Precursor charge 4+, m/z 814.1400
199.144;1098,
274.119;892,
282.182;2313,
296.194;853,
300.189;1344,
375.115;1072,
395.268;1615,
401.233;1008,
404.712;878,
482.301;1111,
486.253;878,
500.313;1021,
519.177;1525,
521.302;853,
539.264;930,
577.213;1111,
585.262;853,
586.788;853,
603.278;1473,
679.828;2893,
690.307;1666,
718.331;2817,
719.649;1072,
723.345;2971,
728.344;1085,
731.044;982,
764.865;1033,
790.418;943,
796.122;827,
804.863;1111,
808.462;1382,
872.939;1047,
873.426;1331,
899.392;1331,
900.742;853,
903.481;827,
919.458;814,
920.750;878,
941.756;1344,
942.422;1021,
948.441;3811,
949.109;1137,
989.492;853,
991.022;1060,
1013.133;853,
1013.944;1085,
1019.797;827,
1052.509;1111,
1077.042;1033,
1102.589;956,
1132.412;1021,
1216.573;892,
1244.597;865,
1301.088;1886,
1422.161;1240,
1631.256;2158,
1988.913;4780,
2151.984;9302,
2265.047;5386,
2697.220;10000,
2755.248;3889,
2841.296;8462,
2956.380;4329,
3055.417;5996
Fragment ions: 586.79 y9²⁺ | 679.83 y11²⁺ +GE | 723.35 y12²⁺ +S | 539.26 y14³⁺ +GI | 1988.91 y17 +DEE | 2151.98 y18 +Y | 2265.05 y19 +I | 2697.22 y23 | 2841.30 y25 +SG | 3055.42 y27 +TL | 199.14 b2 +VV | 300.19 b3 +T | 500.31 b5 +LS | 989.49 b10 | 1102.59 b11 +I | 282.18 b3-H2O | 395.27 b4-H2O | 482.30 b5-H2O | 486.25 int. EKID
Possible identities:
1) VVTLSGPDGYIYDEEGISGEKIDHMLEMR, fairly confident
Modified residues: none
Chemical formula: C141H221N35O49S2
Explained intensity: 51%
Source protein: Glutamate dehydrogenase (SAMN05444388_109106, A0A1M5S3S6)
Species: Flavobacterium johnsoniae
Stretches of unproven order: P7-Y10, D13-E15, G16-I17, G19-E20, K21-R29

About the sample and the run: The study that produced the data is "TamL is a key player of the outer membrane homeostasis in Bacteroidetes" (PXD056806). Sampled organism(s): Flavobacterium johnsoniae. Cleaved with trypsin. The mass spectrometer used for acquisition was timsTOF Pro.